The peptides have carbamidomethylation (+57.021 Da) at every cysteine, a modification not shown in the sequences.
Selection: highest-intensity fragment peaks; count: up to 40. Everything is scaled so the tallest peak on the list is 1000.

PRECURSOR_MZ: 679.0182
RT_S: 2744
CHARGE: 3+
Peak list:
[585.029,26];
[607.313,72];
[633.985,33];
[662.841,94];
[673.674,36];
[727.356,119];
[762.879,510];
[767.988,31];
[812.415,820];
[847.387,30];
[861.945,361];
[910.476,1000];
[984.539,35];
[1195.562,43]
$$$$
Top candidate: TNPVVAEIFSLMSRDEAR (fairly high, 90%)
Calculated mass: 2034.0204 Da
Bond coverage: 6 of 17
Protein: Magnesium-protoporphyrin IX monomethyl ester [oxidative] cyclase, chloroplastic (CRD1, Q9M591)
Residues: 160-177
Protein's organism: Arabidopsis thaliana
Neutral mass: 2034.033 Da
Order not shown by the fragments: T1-N2, I8-R18
Annotated peaks:
- y11++, 662.841
- y12++, 727.356
- y13++, 762.879
- y14++, 812.415
- y15++, 861.945
- y16++, 910.476

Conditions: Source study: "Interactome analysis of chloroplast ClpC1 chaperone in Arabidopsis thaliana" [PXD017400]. This one is from Arabidopsis thaliana. Digestion: trypsin. Acquired on Q Exactive.